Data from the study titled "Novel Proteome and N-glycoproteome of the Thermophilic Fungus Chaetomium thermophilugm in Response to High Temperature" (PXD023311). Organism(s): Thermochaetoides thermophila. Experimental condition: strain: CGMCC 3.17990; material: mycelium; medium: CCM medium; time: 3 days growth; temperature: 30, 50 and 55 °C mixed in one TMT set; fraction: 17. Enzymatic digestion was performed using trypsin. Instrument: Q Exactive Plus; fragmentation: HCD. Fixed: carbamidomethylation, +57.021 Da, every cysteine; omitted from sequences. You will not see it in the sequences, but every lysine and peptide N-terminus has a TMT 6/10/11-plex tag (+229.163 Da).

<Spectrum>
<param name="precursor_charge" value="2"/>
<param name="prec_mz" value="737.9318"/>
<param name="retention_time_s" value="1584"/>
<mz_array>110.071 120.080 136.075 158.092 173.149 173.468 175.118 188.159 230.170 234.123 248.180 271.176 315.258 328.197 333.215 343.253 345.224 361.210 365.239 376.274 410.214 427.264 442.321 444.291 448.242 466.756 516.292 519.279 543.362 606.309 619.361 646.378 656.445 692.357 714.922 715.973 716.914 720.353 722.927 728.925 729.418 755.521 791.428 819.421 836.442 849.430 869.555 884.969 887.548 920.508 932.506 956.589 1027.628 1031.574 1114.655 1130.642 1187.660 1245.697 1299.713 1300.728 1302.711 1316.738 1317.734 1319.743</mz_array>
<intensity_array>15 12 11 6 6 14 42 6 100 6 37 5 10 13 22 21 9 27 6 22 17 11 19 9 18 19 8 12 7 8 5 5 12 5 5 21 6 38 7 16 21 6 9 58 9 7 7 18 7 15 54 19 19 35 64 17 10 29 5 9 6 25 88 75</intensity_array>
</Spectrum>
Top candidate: MSASNVLVVGLR, secure
Formula: C61[13C]4H116N17[15N]O18S; Calculated monoisotopic mass: 1473.8540 Da; Error: -3.4 ppm; Matched intensity: 54%; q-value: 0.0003; Precursor neutral mass: 1473.849 Da
Peak labels:
- 158.092: y1-17
- 175.118: y1
- 230.170: cleaved tag
- 271.176: y2-17
- 328.197: y3-17
- 333.215: a1
- 345.224: y3
- 361.210: b1
- 427.264: y4-17
- 444.291: y4
- 448.242: b2
- 519.279: b3
- 543.362: y5
- 606.309: b4
- 656.445: y6
- 692.357: a5
- 720.353: b5
- 728.925: parent-18^2
- 729.418: parent-17^2
- 791.428: a6
- 819.421: b6
- 869.555: y8
- 932.506: b7
- 956.589: y9
- 1027.628: y10
- 1031.574: b8
- 1114.655: y11
- 1130.642: b9
- 1187.660: b10